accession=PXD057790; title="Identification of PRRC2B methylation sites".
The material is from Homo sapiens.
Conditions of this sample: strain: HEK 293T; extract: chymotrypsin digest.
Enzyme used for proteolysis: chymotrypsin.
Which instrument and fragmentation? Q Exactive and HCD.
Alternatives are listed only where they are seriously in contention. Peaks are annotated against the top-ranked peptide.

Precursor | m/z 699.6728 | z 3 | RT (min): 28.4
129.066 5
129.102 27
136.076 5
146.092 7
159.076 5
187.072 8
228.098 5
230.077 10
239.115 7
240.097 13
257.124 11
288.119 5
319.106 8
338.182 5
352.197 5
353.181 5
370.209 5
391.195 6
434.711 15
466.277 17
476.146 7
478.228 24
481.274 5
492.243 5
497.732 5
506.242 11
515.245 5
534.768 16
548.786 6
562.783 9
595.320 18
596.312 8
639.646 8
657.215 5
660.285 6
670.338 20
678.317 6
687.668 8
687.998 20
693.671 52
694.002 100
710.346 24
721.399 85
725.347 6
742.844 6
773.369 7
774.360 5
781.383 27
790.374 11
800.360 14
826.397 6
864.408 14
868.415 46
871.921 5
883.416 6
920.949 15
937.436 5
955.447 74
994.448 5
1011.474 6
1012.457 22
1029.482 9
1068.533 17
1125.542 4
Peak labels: 338.182 y2 +RY | 466.277 y3 +K | 595.320 y4 +E | 710.346 y5 +D | 781.383 y6 +A | 391.195 y6++ | 868.415 y7 +S | 434.711 y7++ | 955.447 y8 +S | 478.228 y8++ | 1068.533 y9 +L | 534.768 y9++ | 742.844 y13++ | 800.360 y14++ +D | 864.408 y15++ +K | 920.949 y16++ +L | 257.124 b2 +QQ | 370.209 b3 +L | 1029.482 b9 | 515.245 b9++ | 937.436 y8-H2O | 239.115 b2-H2O | 240.097 b2-NH3 | 352.197 b3-H2O | 353.181 b3-NH3 | 481.274 b4-NH3 | 725.347 b6-NH3 | 826.397 b7-NH3 | 883.416 b8-NH3 | 1011.474 b9-H2O | 1012.457 b9-NH3 | 506.242 b9-H2O++ | 1125.542 b10-NH3 | 562.783 b10-H2O++ | 693.671 prec-H2O+++ | 694.002 prec-NH3+++ | 159.076 int TG | 187.072 int GE | 288.119 int ETG | 136.076 imm. Y
Possible peptides:
- QQLKDETGELSSADEKRY (0.99)
Modified residues: none | Chemical formula: C87H141N25O35 | Mass error: -2.7 ppm | Cleavages seen: 12 of 17 | Protein match: Regulator of nonsense transcripts 1 (UPF1, Q92900) | Protein positions: 589-606